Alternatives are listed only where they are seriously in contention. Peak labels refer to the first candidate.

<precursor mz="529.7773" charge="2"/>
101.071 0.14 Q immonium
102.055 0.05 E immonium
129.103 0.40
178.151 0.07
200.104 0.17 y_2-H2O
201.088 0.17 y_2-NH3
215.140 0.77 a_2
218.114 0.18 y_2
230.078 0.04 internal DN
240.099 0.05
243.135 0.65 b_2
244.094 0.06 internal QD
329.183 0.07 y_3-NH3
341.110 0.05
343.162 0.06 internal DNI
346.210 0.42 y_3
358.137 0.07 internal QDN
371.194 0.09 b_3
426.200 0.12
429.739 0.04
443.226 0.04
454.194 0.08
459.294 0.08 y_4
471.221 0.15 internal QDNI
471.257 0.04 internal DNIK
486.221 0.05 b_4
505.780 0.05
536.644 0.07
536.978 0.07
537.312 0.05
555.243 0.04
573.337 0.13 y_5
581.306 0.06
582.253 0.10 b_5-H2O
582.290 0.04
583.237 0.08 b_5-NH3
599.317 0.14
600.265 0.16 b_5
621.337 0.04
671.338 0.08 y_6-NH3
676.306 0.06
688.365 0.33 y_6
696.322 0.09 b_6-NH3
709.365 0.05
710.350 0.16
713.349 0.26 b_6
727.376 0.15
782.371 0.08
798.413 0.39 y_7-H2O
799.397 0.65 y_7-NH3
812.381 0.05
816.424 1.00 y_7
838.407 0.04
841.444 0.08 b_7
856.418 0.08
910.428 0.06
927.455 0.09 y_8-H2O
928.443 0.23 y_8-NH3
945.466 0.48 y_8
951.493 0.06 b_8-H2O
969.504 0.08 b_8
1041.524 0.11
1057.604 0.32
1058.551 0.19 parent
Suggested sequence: LEQDNIKQA
Reliability: 0.99
Calculated monoisotopic mass: 1057.5404 Da
Explained intensity: 75%
Cleavages seen: 8 of 8
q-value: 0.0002
Source protein: General transcription factor 3C polypeptide 3 (GTF3C3, Q9Y5Q9)

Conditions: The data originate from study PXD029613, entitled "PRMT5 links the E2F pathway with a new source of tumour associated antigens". The sample comes from Homo sapiens. The sample: strain: HCT116; material: colon cancer cells. Peptides analyzed as is, no protease digest. The instrument was Orbitrap Fusion Lumos.